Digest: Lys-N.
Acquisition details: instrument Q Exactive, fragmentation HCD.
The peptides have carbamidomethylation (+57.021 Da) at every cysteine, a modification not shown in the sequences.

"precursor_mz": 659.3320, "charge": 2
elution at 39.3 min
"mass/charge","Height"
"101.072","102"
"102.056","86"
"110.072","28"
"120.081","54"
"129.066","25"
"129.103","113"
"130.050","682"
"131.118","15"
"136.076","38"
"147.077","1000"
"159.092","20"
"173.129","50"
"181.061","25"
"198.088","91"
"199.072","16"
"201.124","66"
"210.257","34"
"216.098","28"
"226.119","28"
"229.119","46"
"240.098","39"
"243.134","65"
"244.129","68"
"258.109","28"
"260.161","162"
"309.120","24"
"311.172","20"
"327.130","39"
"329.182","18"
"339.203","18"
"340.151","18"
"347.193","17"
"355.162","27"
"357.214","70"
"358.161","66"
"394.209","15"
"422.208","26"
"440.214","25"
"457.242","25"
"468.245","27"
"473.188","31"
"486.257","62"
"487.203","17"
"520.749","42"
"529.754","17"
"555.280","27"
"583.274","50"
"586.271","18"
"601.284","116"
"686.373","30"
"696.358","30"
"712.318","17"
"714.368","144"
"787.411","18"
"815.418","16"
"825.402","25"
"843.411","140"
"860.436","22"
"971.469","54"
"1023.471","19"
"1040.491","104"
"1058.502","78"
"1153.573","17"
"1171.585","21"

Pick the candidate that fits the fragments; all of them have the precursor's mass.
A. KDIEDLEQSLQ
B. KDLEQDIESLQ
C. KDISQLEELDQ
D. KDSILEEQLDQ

Option A. Matched b and y ions: 14 for A, 10 for B, 4 for C and 5 for D.

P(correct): 99%
Identified fragments:
* 147.077 = y1
* 260.161 = y2
* 347.193 = y3
* 244.129 = b2
* 357.214 = b3
* 486.257 = b4
* 601.284 = b5
* 714.368 = b6
* 843.411 = b7
* 422.208 = b7(2+)
* 971.469 = b8
* 1058.502 = b9
* 529.754 = b9(2+)
* 1171.585 = b10
* 129.066 = y1-18
* 130.050 = y1-17
* 243.134 = y2-17
* 329.182 = y3-18
* 457.242 = y4-18
* 226.119 = b2-18
* 339.203 = b3-18
* 468.245 = b4-18
* 583.274 = b5-18
* 696.358 = b6-18
* 825.402 = b7-18
* 1040.491 = b9-18
* 520.749 = b9-18(2+)
* 1153.573 = b10-18
* 686.373 = a6
* 815.418 = a7
* 173.129 = int(SL-28)
* 198.088 = int(QS-18)
* 201.124 = int(SL)
* 216.098 = int(QS)
* 229.119 = int(DI)
* 240.098 = int(EQ-18)
* 258.109 = int(EQ)
* 340.151 = int(DIE-18)
* 358.161 = int(DIE)
* 473.188 = int(DIED)
* 487.203 = int(EDLE)
* 101.072 = imm Q
* 102.056 = imm E